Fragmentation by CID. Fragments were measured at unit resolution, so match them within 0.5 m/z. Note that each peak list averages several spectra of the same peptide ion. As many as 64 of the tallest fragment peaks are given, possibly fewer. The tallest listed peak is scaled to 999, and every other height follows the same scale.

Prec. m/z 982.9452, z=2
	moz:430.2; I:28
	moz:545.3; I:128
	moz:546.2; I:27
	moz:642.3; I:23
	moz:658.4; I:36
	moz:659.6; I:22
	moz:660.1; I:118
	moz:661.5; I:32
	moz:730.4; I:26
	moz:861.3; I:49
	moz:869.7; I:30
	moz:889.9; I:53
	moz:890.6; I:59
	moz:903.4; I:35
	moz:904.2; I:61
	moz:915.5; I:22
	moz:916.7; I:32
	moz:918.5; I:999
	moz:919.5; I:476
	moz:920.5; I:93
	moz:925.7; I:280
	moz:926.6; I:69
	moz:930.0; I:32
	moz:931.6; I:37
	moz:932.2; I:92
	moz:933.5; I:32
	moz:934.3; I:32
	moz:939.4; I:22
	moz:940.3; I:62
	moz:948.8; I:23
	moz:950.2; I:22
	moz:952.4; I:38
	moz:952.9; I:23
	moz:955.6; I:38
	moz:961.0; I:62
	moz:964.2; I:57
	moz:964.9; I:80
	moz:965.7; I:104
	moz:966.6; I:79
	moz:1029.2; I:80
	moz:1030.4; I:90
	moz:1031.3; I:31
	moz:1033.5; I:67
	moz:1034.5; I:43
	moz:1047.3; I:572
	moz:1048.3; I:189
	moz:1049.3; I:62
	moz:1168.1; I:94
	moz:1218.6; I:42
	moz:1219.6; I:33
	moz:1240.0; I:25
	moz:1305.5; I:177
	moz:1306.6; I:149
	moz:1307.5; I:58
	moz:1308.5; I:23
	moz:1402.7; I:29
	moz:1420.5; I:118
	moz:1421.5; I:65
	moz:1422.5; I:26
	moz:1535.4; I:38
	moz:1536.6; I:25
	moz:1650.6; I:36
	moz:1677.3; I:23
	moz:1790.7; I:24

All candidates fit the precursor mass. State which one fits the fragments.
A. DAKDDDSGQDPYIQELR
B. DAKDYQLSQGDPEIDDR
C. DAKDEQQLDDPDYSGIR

DAKDDDSGQDPYIQELR (A). Match counts for b and y ions: 18 for A, 9 for B and 7 for C.

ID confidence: 99%
Interpreted peaks:
mz,ion
545.3,y_4
658.4,y_5
918.5,y_7
1033.5,y_8
1218.6,y_10
1305.5,y_11
1650.6,y_14
889.9,y_15(2+)
925.7,y_16(2+)
430.2,b_4
660.1,b_6
932.2,b_9
1047.3,b_10
1790.7,b_16
642.3,b_6-18
1029.2,b_10-18
1030.4,b_10-17
1420.5,y_12 or b_13
546.2,y_4 13C
919.5,y_7 13C
1031.3,b_10-17 13C
1034.5,y_8 13C
1048.3,b_10 13C
1219.6,y_10 13C
1306.6,y_11 13C